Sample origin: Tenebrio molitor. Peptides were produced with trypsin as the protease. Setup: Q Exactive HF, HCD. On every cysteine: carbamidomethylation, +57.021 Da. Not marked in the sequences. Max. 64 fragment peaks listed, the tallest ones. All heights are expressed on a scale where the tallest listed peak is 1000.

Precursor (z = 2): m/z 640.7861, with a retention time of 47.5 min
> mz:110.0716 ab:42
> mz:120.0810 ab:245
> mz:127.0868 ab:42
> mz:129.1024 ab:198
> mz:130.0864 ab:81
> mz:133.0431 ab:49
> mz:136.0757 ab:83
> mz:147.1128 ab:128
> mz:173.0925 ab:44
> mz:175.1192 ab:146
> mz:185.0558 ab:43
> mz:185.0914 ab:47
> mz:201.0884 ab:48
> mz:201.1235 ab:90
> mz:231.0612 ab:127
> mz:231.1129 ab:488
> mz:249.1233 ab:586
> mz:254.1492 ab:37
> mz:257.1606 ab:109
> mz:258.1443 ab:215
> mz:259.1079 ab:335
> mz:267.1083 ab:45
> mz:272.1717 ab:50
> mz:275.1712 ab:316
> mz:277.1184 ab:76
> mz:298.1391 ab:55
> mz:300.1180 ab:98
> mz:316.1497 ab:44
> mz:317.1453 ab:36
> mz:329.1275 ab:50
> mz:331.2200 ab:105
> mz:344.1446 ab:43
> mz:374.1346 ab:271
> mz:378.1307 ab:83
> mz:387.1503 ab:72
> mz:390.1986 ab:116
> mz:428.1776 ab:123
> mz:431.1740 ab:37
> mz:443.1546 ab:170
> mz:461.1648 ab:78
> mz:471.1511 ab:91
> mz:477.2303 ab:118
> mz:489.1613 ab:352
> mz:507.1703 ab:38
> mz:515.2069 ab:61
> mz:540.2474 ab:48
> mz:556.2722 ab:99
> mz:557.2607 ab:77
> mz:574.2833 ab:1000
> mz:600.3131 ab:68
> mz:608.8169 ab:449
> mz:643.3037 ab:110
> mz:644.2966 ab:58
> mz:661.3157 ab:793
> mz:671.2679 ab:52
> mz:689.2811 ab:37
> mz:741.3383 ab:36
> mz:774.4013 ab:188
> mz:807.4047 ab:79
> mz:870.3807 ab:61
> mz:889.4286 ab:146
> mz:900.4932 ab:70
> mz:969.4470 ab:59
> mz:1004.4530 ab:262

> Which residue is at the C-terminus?
Lysine [K].

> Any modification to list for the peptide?
No, there is none to report.

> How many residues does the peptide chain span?
Residues: 11.

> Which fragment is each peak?
m/z 147.1128: y1
m/z 275.1712: y2
m/z 390.1986: y3
m/z 477.2303: y4
m/z 574.2833: y5
m/z 661.3157: y6
m/z 774.4013: y7
m/z 889.4286: y8
m/z 1004.4530: y9
m/z 277.1184: b2
m/z 507.1703: b4
m/z 129.1024: y1-18
m/z 130.0864: y1-17
m/z 257.1606: y2-18
m/z 258.1443: y2-17
m/z 556.2722: y5-18
m/z 557.2607: y5-17
m/z 643.3037: y6-18
m/z 259.1079: b2-18
m/z 374.1346: b3-18
m/z 489.1613: b4-18
m/z 689.2811: b6-18
m/z 249.1233: a2
m/z 185.0914: internal SP
m/z 201.1235: internal LS
m/z 231.0612: internal DD
m/z 298.1391: internal DLS-18
m/z 300.1180: internal PSD
m/z 316.1497: internal DLS
m/z 344.1446: internal DDL
m/z 378.1307: internal FDD
m/z 387.1503: internal SPSD
m/z 428.1776: internal PSDQ
m/z 431.1740: internal DDLS
m/z 120.0810: imm. F

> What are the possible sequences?
EFDDLSPSDQK
ID confidence: 0.99

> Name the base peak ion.
m/z 574.2833 represents y5, namely the last 5 residues (PSDQK), charge 1+.